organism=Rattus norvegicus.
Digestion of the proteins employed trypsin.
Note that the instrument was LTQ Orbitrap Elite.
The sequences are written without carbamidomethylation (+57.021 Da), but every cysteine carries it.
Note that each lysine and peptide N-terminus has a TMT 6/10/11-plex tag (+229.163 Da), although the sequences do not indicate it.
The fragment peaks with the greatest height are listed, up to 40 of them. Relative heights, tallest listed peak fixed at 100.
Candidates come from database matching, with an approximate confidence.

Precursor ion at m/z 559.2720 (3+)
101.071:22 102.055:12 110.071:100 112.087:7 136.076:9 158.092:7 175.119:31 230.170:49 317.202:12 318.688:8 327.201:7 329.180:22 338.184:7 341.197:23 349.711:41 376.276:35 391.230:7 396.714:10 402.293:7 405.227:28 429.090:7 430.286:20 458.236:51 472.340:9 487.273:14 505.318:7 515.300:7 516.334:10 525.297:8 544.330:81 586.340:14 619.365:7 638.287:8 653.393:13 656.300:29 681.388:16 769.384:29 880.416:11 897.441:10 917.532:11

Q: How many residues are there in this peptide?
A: A total of 12 residues.

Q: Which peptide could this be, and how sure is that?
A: SINHQIES[+79.9663]PGER
Estimated probability: 0.99

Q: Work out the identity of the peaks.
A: 101.071 [imm Q] | 102.055 [imm E] | 110.071 [imm H] | 112.087 [imm R-NH3] | 158.092 [y(1)-NH3] | 175.119 [y(1)] | 230.170 [whole tag] | 317.202 [b(1)] | 341.197 [b(4)(2+)] | 396.714 [b(5)-NH3(2+)] | 402.293 [a(2)] | 405.227 [b(5)(2+)] | 430.286 [b(2)] | 458.236 [y(4)] | 516.334 [a(3)] | 544.330 [b(3)] | 653.393 [a(4)] | 656.300 [y(6)-H3PO4] | 681.388 [b(4)] | 769.384 [y(7)-H3PO4] | 897.441 [y(8)-H3PO4]

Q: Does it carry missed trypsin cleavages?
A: No missed sites.

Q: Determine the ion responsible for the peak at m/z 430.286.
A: The ion b(2) accounts for m/z 430.286: the first 2 residues (SI), charge 1+.